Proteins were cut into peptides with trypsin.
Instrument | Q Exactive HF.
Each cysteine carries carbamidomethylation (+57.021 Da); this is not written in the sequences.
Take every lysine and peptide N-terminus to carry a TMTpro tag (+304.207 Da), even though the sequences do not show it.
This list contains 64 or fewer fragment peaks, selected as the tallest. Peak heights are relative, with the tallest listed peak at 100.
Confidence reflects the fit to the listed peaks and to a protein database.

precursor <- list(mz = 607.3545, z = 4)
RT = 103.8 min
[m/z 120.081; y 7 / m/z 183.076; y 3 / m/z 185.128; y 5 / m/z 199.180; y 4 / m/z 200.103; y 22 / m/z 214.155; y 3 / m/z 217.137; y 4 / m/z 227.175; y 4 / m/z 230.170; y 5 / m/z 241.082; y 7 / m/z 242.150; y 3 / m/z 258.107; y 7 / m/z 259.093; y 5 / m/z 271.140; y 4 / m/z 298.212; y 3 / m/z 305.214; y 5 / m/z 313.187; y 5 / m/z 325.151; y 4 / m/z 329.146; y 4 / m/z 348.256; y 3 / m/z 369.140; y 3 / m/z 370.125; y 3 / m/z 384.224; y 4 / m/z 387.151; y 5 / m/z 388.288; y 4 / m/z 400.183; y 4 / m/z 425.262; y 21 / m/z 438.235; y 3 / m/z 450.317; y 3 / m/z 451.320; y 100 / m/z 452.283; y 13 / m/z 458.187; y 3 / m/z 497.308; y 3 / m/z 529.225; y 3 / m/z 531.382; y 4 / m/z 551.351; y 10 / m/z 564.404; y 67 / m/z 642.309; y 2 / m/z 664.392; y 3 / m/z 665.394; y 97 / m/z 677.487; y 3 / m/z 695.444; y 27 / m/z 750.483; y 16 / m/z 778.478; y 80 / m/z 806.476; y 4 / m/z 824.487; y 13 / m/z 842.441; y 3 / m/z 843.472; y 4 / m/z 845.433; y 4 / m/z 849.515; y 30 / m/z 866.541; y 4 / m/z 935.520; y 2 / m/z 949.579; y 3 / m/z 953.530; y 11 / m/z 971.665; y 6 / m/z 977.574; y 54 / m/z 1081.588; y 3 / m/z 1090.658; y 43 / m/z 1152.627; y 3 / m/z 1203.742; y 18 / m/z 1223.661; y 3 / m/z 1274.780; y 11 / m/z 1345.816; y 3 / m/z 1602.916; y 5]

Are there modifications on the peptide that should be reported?
No.

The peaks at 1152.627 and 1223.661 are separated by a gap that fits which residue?
Difference 71.034, in line with alanine (A) (residue mass 71.037).

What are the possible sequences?
FVGGIAQIIAAQEEMLK
Conf.: very strong, 99%
Close rivals: none in contention

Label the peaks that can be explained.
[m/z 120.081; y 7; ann immonium F / m/z 183.076; y 3; ann ? / m/z 185.128; y 5; ann internal IA / m/z 199.180; y 4; ann internal II-28 / m/z 200.103; y 22; ann internal AQ / m/z 214.155; y 3; ann internal QI-28 / m/z 217.137; y 4; ann ? / m/z 227.175; y 4; ann internal II / m/z 230.170; y 5; ann ? / m/z 241.082; y 7; ann internal EE-18 / m/z 242.150; y 3; ann internal QI / m/z 258.107; y 7; ann internal QE / m/z 259.093; y 5; ann internal EE / m/z 271.140; y 4; ann internal AAQ / m/z 298.212; y 3; ann internal IIA / m/z 305.214; y 5; ann tag ion / m/z 313.187; y 5; ann internal IAQ / m/z 325.151; y 4; ann ? / m/z 329.146; y 4; ann internal AQE / m/z 348.256; y 3; ann ? / m/z 369.140; y 3; ann internal QEE-18 / m/z 370.125; y 3; ann ? / m/z 384.224; y 4; ann internal IAAQ / m/z 387.151; y 5; ann internal QEE / m/z 388.288; y 4; ann ? / m/z 400.183; y 4; ann internal AAQE / m/z 425.262; y 21; ann ? / m/z 438.235; y 3; ann ? / m/z 450.317; y 3; ann ? / m/z 451.320; y 100; ann y1 / m/z 452.283; y 13; ann b1 / m/z 458.187; y 3; ann internal AQEE / m/z 497.308; y 3; ann ? / m/z 529.225; y 3; ann ? / m/z 531.382; y 4; ann ? / m/z 551.351; y 10; ann b2 / m/z 564.404; y 67; ann y2 / m/z 642.309; y 2; ann ? / m/z 664.392; y 3; ann ? / m/z 665.394; y 97; ann b4 / m/z 677.487; y 3; ann ? / m/z 695.444; y 27; ann y3 / m/z 750.483; y 16; ann a5 / m/z 778.478; y 80; ann b5 / m/z 806.476; y 4; ann y4-18 / m/z 824.487; y 13; ann y4 / m/z 842.441; y 3; ann ? / m/z 843.472; y 4; ann ? / m/z 845.433; y 4; ann ? / m/z 849.515; y 30; ann b6 / m/z 866.541; y 4; ann ? / m/z 935.520; y 2; ann y5-18 / m/z 949.579; y 3; ann a7 / m/z 953.530; y 11; ann y5 / m/z 971.665; y 6; ann ? / m/z 977.574; y 54; ann b7 / m/z 1081.588; y 3; ann y6 / m/z 1090.658; y 43; ann b8 / m/z 1152.627; y 3; ann y7 / m/z 1203.742; y 18; ann b9 / m/z 1223.661; y 3; ann y8 / m/z 1274.780; y 11; ann b10 / m/z 1345.816; y 3; ann b11 / m/z 1602.916; y 5; ann b13]